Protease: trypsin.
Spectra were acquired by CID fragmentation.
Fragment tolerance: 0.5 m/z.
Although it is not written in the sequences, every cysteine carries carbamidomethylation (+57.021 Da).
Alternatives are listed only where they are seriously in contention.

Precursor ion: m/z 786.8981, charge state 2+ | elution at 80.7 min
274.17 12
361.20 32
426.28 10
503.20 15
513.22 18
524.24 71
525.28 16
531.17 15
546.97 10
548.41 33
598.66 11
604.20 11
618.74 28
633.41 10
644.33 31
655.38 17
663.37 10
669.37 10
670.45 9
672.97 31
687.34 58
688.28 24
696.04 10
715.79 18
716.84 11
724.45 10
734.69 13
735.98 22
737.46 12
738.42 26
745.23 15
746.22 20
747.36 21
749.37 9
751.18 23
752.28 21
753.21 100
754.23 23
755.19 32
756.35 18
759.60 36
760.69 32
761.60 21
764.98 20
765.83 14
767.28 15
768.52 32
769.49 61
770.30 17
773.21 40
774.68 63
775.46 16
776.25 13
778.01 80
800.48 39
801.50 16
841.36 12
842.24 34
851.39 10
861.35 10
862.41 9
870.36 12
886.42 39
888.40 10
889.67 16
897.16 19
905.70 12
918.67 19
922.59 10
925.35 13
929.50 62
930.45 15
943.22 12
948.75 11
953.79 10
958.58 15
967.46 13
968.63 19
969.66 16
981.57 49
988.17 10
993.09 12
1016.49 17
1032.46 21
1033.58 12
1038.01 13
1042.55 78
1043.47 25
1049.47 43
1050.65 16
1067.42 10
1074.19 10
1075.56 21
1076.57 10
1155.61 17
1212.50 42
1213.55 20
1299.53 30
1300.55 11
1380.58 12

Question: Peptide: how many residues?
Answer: Residues: 13.

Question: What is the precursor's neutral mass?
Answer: (m/z − 1.00728) × 2 = 1571.782 Da.

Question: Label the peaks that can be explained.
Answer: {"274.17": "y2", "361.20": "y3", "503.20": "a5", "513.22": "b5-18", "524.24": "y4", "525.28": "y4 isotope", "531.17": "b5", "644.33": "b6", "687.34": "y5", "688.28": "y5 isotope", "773.21": "b7", "778.01": "precursor-18^2", "800.48": "y6", "801.50": "y6 isotope", "886.42": "b8", "929.50": "y7", "930.45": "y7 isotope", "1032.46": "b9-17", "1033.58": "b9-17 isotope", "1042.55": "y8", "1043.47": "y8 isotope", "1049.47": "b9", "1050.65": "b9 isotope", "1155.61": "y9", "1212.50": "b10", "1213.55": "b10 isotope", "1299.53": "b11", "1300.55": "b11 isotope", "1380.58": "b12-18"}

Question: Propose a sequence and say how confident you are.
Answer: {"DTNSLLELYYSVR": "secure, 99%"}

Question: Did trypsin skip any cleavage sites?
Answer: No.

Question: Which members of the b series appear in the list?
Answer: b5, b6, b7, b8, b9, b10 and b11.

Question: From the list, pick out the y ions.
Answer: y2, y3, y4, y5, y6, y7, y8 and y9.

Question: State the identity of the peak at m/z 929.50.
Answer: m/z: 929.50 | Ion: y7 | Description: the last 7 residues (ELYYSVR), charge 1+